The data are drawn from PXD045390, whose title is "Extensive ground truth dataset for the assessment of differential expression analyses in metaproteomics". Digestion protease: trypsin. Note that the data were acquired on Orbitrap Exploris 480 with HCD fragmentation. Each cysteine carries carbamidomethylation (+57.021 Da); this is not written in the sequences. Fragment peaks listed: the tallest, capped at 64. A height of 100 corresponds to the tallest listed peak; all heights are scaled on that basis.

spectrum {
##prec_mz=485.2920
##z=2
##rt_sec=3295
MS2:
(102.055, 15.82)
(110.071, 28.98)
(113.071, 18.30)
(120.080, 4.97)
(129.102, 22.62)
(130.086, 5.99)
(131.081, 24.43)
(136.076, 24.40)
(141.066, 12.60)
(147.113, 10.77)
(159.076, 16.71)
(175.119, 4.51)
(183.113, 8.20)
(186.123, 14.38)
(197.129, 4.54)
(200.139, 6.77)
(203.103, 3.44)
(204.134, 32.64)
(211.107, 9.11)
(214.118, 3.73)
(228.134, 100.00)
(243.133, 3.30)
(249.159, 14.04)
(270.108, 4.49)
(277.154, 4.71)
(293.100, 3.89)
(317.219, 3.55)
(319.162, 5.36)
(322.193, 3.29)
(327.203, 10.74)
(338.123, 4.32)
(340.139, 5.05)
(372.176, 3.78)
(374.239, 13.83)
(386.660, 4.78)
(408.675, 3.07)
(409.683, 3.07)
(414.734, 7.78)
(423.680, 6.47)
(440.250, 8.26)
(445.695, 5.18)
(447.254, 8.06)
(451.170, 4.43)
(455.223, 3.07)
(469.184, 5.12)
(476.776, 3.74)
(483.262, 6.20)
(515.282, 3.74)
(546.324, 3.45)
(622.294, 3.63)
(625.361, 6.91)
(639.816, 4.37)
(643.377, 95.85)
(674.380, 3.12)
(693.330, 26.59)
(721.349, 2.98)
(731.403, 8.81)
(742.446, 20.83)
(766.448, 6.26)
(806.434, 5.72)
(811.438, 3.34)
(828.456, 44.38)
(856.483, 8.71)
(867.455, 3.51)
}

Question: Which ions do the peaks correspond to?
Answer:
  147.113 y1
  204.134 y2
  319.162 y3
  447.254 y4
  546.324 y5
  643.377 y6
  322.193 y6^2+
  742.446 y7
  856.483 y8
  228.134 b2
  327.203 b3
  766.448 b7
  129.102 y1-H2O
  130.086 y1-NH3
  186.123 y2-H2O
  625.361 y6-H2O
  211.107 b2-NH3
  806.434 b8-NH3
  200.139 a2
  476.776 prec-NH3^2+
  197.129 internal VP
  214.118 internal NV
  440.250 internal PVKD

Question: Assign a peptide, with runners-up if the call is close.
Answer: LNVPVKDGK (firm)